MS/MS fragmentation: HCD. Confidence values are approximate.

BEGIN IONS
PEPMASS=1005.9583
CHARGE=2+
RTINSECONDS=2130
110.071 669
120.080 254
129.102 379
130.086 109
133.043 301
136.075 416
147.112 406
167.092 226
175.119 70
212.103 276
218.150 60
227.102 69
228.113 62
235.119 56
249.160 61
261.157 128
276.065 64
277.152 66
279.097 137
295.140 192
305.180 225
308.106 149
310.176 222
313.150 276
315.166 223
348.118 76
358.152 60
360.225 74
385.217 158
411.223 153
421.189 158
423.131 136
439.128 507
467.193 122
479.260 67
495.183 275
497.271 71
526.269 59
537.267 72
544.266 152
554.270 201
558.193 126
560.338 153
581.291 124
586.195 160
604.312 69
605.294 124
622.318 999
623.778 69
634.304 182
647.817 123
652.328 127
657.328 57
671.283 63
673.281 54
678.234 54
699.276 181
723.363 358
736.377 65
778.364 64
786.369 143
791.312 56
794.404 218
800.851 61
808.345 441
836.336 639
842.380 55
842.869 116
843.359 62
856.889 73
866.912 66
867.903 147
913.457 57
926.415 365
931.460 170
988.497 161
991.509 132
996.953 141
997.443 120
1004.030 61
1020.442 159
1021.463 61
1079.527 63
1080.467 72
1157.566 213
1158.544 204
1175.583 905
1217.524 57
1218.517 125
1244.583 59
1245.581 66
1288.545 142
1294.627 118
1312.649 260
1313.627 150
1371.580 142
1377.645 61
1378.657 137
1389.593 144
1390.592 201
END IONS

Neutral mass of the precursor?
2009.902 Da; that is (m/z − 1.00728) times 2.

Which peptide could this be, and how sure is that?
YDC[Carbamidomethyl]FLHPFHATPNTYK - 0.99

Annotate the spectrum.
y(1) at 147.11, y(2) at 310.18, y(3) at 411.22, y(5) at 622.32, y(6) at 723.36, y(7) at 794.40, y(8) at 931.46, y(10) at 1175.58, y(11) at 1312.65, y(14)++ at 866.91, b(2) at 279.10, b(3) at 439.13, b(4) at 586.20, b(5) at 699.28, b(6) at 836.34, b(8) at 1080.47, b(9) at 1217.52, b(10) at 1288.55, b(11) at 1389.59, b(13)++ at 800.85, y(1)-H2O at 129.10, y(1)-NH3 at 130.09, y(5)-H2O at 604.31, y(5)-NH3 at 605.29, y(8)-H2O at 913.46, y(10)-H2O at 1157.57, y(10)-NH3 at 1158.54, y(11)-H2O at 1294.63, y(11)-H2O++ at 647.82, b(11)-H2O at 1371.58, b(14)-H2O++ at 842.38, b(14)-NH3++ at 842.87, a(5) at 671.28, a(6) at 808.35, parent-H2O++ at 996.95, parent-NH3++ at 997.44, int. PN at 212.10, int. HP at 235.12, int. FL at 261.16, int. DC[Carbamidomethyl] at 276.07, int. TPN-H2O at 295.14, int. C[Carbamidomethyl]F at 308.11, int. TPN at 313.15, int. C[Carbamidomethyl]FL at 421.19, int. DC[Carbamidomethyl]F at 423.13, int. PFHAT at 554.27, imm. H at 110.07, imm. F at 120.08, imm. C(cam) at 133.04, imm. Y at 136.08, b(11) isotope at 1390.59

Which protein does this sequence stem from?
Histone-lysine N-methyltransferase EZH2 (EZH2, Q15910), residues 292 to 307.

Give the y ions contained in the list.
y1, y2, y3, y5, y6, y7, y8, y10, y11 and y14.

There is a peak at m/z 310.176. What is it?
That's y(2) at m/z 310.176, in other words the last 2 residues (YK), charge 1+.

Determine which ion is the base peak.
m/z 622.318, ion y(5), the last 5 residues (PNTYK), charge 1+.